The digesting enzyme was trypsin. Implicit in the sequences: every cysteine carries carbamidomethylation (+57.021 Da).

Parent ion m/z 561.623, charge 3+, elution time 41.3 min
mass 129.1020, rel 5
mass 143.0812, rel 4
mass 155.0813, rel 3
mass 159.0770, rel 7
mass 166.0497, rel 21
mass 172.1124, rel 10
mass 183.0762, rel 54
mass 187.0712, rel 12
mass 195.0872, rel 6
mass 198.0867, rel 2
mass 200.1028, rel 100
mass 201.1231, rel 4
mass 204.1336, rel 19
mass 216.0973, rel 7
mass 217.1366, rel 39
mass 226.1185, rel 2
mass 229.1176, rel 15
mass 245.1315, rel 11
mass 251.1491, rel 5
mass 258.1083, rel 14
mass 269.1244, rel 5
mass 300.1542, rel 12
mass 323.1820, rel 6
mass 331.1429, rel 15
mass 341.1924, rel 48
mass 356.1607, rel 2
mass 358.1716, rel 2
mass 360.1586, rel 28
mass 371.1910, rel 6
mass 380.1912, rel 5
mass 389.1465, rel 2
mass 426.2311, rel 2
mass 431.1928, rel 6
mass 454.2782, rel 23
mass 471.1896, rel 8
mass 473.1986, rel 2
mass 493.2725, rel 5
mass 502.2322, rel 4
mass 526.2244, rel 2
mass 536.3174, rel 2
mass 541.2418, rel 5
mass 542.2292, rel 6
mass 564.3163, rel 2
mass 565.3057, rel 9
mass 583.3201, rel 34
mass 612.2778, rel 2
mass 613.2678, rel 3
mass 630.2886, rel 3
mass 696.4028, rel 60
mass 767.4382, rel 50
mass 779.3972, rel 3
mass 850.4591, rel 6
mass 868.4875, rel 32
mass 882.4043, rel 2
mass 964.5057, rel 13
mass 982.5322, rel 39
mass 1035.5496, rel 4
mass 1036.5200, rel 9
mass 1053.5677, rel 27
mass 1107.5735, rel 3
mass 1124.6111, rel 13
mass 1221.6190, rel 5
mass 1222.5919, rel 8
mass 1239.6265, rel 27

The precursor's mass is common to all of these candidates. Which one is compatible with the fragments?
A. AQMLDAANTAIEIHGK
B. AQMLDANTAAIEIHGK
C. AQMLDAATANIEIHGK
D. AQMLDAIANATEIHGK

A, peptide AQMLDAANTAIEIHGK. Series b and y, matched ions: 14 for A, 12 for B, 12 for C and 10 for D.

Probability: 99%
Assignments: y2 204.1336 | y3 341.1924 | y4 454.2782 | y5 583.3201 | y6 696.4028 | y7 767.4382 | y8 868.4875 | y9 982.5322 | y10 1053.5677 | y11 1124.6111 | y12 1239.6265 | b2 200.1028 | b3 331.1429 | b6 630.2886 | y1-H2O 129.1020 | y3-H2O 323.1820 | y5-H2O 565.3057 | y8-NH3^2 426.2311 | y10-H2O 1035.5496 | y11-NH3 1107.5735 | y12-H2O 1221.6190 | y12-NH3 1222.5919 | b2-NH3 183.0762 | b5-H2O 541.2418 | b5-NH3 542.2292 | b6-H2O 612.2778 | b6-NH3 613.2678 | internal AA 143.0812 | internal DA-CO 159.0770 | internal DA 187.0712 | internal HG 195.0872 | internal NT-H2O 198.0867 | internal LD-CO 201.1231 | internal NT 216.0973 | internal ML-CO 217.1366 | internal LD 229.1176 | internal ML 245.1315 | internal IH 251.1491 | internal DAA 258.1083 | internal LDA 300.1542 | internal AANT 358.1716 | internal MLD 360.1586 | internal LDAA 371.1910 | internal EIH 380.1912 | internal MLDA 431.1928 | internal IEIH 493.2725